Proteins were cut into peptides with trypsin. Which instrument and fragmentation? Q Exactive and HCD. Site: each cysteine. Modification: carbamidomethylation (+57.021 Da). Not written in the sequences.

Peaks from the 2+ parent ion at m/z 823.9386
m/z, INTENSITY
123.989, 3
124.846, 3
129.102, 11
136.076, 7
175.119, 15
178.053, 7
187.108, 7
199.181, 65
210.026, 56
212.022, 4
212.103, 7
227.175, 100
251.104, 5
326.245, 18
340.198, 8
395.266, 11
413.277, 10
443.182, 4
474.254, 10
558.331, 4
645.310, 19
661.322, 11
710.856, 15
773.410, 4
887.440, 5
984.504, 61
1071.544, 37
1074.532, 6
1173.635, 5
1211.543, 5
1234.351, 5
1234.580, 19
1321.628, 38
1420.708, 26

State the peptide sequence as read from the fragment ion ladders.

The precursor's neutral mass is 1645.863 Da, given m/z 823.9386 and charge 2+.

y ions: C-terminus first, starting mass water plus a proton (19.018):
y1 175.119: +156.101 = R
y? 474.254: +299.135 = a stretch of undetermined residues
y? 645.310: +171.056 = a gap that could be G + N
y? 773.410: +128.100 = K
y? 887.440: +114.030 = N
y? 984.504: +97.064 = P
y? 1071.544: +87.040 = S
y? 1321.628: +250.084 = a gap that could be S + Y
y? 1420.708: +99.080 = V
The gap from the last y ion to the whole peptide (MH+) is 226.16, which corresponds to perhaps L/I + L/I

b ions in order from the N-terminus, measured from a proton (1.007):
b2 227.175: +226.168 = perhaps L/I + L/I
b3 326.245: +99.070 = V
b4 413.277: +87.032 = S
b? 1173.635: +760.358 = a stretch of undetermined residues

Across the two ladders, b 413.277 to the complement of y 1071.544: 163.06 = Y

These singly charged ions give only part of the sequence: <gap 226.168>VSYSPNK<gap 171.056><gap 299.135>R.

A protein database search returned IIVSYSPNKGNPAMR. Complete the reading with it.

226.168: II, 226.168 by calculation
171.056: GN, 171.064 by calculation
299.135: PAM, 299.130 by calculation
Total: 1645.861 Da calculated, 1645.863 Da from the precursor.

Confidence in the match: 99%
Ions assigned: 136.076: immonium Y, 175.119: y1, 187.108: internal VS, 199.181: a2, 212.103: internal PN, 227.175: b2, 251.104: internal SY, 326.245: b3, 340.198: internal PNK, 395.266: b4-18, 413.277: b4, 474.254: y4, 558.331: b5-18, 645.310: y6, 661.322: y12^2, 710.856: y13^2, 773.410: y7, 887.440: y8, 984.504: y9, 1071.544: y10, 1173.635: b11, 1321.628: y12, 1420.708: y13